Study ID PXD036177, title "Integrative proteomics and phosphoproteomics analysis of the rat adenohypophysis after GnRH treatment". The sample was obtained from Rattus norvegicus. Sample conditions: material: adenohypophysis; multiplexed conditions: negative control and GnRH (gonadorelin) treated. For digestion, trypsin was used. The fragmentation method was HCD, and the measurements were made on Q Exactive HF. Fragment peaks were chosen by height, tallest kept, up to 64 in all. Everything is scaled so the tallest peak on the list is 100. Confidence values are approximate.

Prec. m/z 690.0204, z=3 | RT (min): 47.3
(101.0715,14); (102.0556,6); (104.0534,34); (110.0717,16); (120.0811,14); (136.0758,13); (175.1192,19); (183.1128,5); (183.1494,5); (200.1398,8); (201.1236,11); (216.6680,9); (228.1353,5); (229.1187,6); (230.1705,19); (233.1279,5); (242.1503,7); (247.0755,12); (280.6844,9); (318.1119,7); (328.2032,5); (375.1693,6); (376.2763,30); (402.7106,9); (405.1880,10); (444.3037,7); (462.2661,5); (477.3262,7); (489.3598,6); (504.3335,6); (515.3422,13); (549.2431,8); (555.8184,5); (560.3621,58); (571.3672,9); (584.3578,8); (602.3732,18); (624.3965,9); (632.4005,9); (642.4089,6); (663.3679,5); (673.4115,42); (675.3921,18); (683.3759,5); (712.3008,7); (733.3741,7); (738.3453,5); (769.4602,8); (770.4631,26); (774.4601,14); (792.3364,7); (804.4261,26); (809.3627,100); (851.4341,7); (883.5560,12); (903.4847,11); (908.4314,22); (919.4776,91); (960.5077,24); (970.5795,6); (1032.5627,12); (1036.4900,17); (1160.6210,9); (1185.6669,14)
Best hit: (tmt)-TLASAMDIQVPYNMER, near certain
Modified residues: a TMT 6/10/11-plex tag on the N-terminus
Formula: C86[13C]4H147N22[15N]O28S2
Monoisotopic mass: 2067.0332 Da
Cleavages seen: 10 of 15
Organism: Rattus norvegicus
Measured neutral mass: 2067.039 Da
Residues whose order the peaks leave open: T1-L2, M6-D7, P11-Y12, N13-E15
Annotation: 175.1192 (y1 +R), 549.2431 (y4 +NME), 809.3627 (y6 +PY), 405.1880 (y6++), 908.4314 (y7 +V), 1036.4900 (y8 +Q), 444.3037 (b2 +(tmt)-TL), 515.3422 (b3 +A), 602.3732 (b4 +S), 673.4115 (b5 +A), 919.4776 (b7 +MD), 1032.5627 (b8 +I), 1160.6210 (b9 +Q), 792.3364 (y6-NH3), 584.3578 (b4-H2O), 200.1398 (QV-CO internal), 201.1236 (DI-CO internal), 228.1353 (QV internal), 229.1187 (DI internal), 242.1503 (IQ internal), 247.0755 (MD internal), 318.1119 (AMD internal), 375.1693 (PYN internal), 101.0715 (Q immonium), 102.0556 (E immonium), 104.0534 (M immonium), 136.0758 (Y immonium), 230.1705 (whole tag)